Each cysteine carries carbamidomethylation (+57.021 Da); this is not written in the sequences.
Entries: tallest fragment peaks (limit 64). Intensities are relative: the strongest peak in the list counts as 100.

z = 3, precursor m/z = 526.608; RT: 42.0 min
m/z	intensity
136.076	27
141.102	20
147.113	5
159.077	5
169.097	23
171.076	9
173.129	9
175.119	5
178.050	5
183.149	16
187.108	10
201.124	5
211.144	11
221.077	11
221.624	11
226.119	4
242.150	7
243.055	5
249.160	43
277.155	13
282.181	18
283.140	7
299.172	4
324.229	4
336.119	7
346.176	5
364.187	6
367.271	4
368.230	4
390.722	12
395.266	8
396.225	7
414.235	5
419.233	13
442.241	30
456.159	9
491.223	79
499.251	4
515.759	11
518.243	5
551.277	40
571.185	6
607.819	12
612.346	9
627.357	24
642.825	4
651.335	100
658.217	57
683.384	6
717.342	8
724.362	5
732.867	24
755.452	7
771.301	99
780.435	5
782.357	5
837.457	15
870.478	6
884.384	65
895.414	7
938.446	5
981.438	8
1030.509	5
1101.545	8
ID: LYSIACDKPQQVR
Posterior probability: 99%
PTMs: only the fixed ones
Elemental formula: C68H112N20O21S
Intensity explained: 33%
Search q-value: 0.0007
Protein match: Collagen alpha-2(VI) chain (COL6A2, P12110)
Location: 772-784
Taxon: Homo sapiens
Neutral mass: 1576.802 Da
Peptide ends: one end was not made by the enzyme
Order taken from the database: P9-V12
Fragment matches: Imm-Y 136.076 | y1 175.119 | a2 249.160 | b2 277.155 | b3-H2O 346.176 | b3 364.187 | y8++ 515.759 | y9++ 551.277 | y10++ 607.819 | y5 627.357 | y11-NH3++ 642.825 | y11++ 651.335 | y12++ 732.867 | y6 755.452 | y7 870.478 | y8 1030.509 | y9 1101.545

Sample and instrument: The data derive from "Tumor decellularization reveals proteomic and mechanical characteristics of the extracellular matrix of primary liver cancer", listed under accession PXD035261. The sample under study is from Homo sapiens. Cleaved with trypsin. Spectra were acquired by HCD fragmentation; the instrument was Orbitrap Fusion Lumos.